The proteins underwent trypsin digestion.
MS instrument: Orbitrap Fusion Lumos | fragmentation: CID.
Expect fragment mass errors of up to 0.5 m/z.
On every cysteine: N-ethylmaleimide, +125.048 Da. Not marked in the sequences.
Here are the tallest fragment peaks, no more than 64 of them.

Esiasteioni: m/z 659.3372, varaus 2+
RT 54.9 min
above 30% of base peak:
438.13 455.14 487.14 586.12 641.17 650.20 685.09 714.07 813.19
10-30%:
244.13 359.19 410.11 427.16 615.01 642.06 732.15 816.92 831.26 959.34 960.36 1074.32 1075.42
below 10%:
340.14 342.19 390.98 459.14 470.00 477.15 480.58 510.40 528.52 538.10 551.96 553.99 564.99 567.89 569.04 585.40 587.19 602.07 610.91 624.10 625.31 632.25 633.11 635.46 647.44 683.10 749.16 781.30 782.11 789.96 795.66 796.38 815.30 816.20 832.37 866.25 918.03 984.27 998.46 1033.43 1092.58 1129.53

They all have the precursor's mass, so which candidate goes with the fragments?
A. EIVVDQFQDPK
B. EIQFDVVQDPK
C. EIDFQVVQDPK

Which one? C, EIDFQVVQDPK. b and y ions matched: 9 for A, 12 for B and 14 for C.

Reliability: 99%
Fragment annotation:
244.13 y2
340.14 b3-H2O
359.19 y3
470.00 y4-NH3
477.15 a4
480.58 y8²⁺
487.14 y4
538.10 y9²⁺
586.12 y5
587.19 y5 iso1
633.11 b5
650.20 precursor-H2O²⁺
685.09 y6
732.15 b6
813.19 y7
831.26 b7
832.37 b7 iso1
959.34 b8
960.36 y8
1074.32 b9
1075.42 y9